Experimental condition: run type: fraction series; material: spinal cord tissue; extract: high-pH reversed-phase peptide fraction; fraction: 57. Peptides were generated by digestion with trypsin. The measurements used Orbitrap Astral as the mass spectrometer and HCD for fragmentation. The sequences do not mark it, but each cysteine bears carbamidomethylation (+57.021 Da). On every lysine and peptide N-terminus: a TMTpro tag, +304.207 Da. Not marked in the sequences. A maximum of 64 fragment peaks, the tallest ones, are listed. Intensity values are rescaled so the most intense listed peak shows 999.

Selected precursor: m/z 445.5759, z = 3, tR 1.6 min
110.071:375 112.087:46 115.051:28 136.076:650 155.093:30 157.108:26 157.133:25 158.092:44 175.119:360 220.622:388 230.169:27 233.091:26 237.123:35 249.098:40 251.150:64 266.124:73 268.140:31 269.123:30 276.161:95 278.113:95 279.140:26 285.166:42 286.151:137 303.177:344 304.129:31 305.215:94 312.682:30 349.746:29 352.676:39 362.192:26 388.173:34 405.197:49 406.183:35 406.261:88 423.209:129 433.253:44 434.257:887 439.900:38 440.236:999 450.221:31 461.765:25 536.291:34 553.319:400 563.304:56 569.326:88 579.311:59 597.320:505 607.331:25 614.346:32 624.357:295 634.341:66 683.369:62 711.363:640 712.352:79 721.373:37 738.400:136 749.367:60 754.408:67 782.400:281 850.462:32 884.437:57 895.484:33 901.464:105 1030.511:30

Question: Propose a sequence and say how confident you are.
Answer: EYNALHQR (high)

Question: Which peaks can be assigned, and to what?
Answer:
ion	m/z
imm(H)	110.071
imm(R-NH3)	112.087
imm(Y)	136.076
y1-H2O	157.108
y1-NH3	158.092
y1	175.119
y3(2+)	220.622
int LH	251.150
int HQ	266.124
int YN	278.113
y2-H2O	285.166
y2-NH3	286.151
y2	303.177
intact tag	305.215
y5(2+)	312.682
a1	406.261
y3-NH3	423.209
b1	434.257
p-NH3(3+)	439.900
y3	440.236
y4-NH3	536.291
y4	553.319
a2	569.326
b2-H2O	579.311
b2	597.320
y5-NH3	607.331
y5	624.357
a3	683.369
b3	711.363
y6-NH3	721.373
y6	738.400
a4	754.408
b4	782.400
y7-NH3	884.437
b5	895.484
y7	901.464

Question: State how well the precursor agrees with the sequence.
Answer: The m/z calculates to 445.5761, so the error is -0.3 ppm.

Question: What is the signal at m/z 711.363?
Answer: That peak, m/z 711.363, is b3: the first 3 residues (EYN), charge 1+.

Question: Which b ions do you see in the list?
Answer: b1, b2, b3, b4 and b5.

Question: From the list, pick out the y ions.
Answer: y1, y2, y3, y4, y5, y6 and y7.